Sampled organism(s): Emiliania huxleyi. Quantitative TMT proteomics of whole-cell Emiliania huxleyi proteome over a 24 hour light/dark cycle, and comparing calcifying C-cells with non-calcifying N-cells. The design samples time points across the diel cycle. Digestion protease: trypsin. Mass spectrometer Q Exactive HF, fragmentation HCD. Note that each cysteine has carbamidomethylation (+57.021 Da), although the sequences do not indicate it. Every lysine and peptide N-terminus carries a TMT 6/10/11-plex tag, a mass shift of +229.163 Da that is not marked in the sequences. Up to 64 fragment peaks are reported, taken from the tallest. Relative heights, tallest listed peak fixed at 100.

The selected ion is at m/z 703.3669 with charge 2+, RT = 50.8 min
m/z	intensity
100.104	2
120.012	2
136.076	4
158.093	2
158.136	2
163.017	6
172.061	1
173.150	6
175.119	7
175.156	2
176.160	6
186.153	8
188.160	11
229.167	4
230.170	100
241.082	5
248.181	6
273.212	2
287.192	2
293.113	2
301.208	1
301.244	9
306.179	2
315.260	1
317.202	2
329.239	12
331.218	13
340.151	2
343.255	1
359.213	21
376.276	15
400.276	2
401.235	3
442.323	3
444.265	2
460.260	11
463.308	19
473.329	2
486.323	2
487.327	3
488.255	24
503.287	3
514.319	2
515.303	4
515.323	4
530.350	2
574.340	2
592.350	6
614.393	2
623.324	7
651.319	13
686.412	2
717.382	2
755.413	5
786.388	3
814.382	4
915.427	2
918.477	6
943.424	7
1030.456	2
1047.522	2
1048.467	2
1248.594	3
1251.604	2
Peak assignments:
y1 +K 376.276
y2 +S 463.308
y3 +E 592.350
y4 +Y 755.413
y5 +Y 918.477
y6 +E 1047.522
b1 +E 359.213
b2 +E 488.255
b3 +Y 651.319
b4 +Y 814.382
b5 +E 943.424
b6 +S 1030.456
y3-H2O 574.340
a1 331.218
a2 460.260
a3 623.324
a4 786.388
a5 915.427
immonium Y 136.076
intact tag 230.170
ID: EEYYESK
Conf.: high
Bonds covered: 6 of 6